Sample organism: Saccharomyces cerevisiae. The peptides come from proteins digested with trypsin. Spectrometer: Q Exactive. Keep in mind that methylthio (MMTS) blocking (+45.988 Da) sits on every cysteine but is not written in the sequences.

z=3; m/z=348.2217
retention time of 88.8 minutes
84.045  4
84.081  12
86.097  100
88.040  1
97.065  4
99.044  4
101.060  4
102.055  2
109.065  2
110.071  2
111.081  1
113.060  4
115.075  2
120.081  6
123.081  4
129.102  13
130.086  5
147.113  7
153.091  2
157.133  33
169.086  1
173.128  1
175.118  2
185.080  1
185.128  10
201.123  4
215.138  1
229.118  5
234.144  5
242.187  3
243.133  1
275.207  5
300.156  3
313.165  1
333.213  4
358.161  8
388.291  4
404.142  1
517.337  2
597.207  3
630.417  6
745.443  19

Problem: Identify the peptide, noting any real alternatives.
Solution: IAIDIELKK (confidence 99%)

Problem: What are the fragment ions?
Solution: imm(L/I) at 86.097, a2 at 157.133, y6 at 745.443, y1-18 at 129.102, imm(K-17) at 84.081, b2 at 185.128, internal-DIE at 358.161, y1 at 147.113, y5 at 630.417, y2 at 275.207, y1-17 at 130.086, internal-ID at 229.118, y3 at 388.291, imm(E-18) at 84.045, internal-ID-28 at 201.123, internal-AID at 300.156, internal-LK at 242.187, y4 at 517.337, imm(E) at 102.055, internal-IE at 243.133, imm(D) at 88.040, internal-IE-28 at 215.138